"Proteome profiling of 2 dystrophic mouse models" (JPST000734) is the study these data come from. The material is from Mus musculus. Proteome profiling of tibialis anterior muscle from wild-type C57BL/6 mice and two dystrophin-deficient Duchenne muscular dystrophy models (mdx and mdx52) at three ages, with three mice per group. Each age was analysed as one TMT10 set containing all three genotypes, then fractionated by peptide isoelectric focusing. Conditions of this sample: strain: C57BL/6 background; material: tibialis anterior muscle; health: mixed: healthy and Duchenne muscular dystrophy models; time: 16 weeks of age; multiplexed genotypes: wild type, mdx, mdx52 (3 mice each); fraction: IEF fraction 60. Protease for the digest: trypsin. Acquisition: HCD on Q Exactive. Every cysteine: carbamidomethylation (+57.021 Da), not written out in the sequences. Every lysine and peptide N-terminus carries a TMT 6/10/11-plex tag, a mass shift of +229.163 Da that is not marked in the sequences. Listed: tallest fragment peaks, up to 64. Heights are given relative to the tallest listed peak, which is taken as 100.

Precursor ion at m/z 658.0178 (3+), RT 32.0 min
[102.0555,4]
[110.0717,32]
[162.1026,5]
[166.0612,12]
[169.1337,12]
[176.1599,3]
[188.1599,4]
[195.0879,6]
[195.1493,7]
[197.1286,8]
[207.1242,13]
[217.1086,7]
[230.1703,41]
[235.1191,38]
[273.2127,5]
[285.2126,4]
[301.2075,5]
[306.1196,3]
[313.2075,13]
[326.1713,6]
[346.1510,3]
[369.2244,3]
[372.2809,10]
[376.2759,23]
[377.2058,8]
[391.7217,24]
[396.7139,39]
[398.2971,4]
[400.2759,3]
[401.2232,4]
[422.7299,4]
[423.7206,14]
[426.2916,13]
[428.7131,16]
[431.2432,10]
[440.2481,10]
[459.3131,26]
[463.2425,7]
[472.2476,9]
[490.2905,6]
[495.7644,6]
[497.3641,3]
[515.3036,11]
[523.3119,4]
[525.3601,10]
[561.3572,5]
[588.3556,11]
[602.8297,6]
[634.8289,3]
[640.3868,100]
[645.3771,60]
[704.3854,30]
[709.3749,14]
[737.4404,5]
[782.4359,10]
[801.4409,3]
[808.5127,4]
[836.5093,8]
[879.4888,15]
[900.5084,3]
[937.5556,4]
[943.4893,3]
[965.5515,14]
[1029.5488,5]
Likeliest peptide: M(+15.99)IVDPVEPHGEM(+15.99)K [0.99]
Mods: oxidation on M1 and oxidation on M12
Molecular formula: C80[13C]8H144N18[15N]2O26S2
Calculated mass: 1971.0211 Da
Error: +5.3 ppm
Measured neutral mass: 1971.032 Da
Marked peaks:
imm(E) 102.06
imm(H) 110.07
tag ion 230.17
int. PVE 326.17
y1 376.28
b1 377.21
y5-CH4SO++ 391.72
y5++ 423.72
b2-CH4SO 426.29
y6-CH4SO++ 440.25
y2-CH4SO 459.31
y6-H2O++ 463.24
y6++ 472.25
b2 490.29
y2 523.31
b3-CH4SO 525.36
y3-CH4SO 588.36
y9-CH4SO++ 602.83
y9++ 634.83
b4-CH4SO 640.39
y4-CH4SO 645.38
b4 704.39
y4 709.37
b5-CH4SO 737.44
y5-CH4SO 782.44
b5 801.44
b6-CH4SO 836.51
y6-CH4SO 879.49
b6 900.51
y6 943.49
b7-CH4SO 965.55
b7 1029.55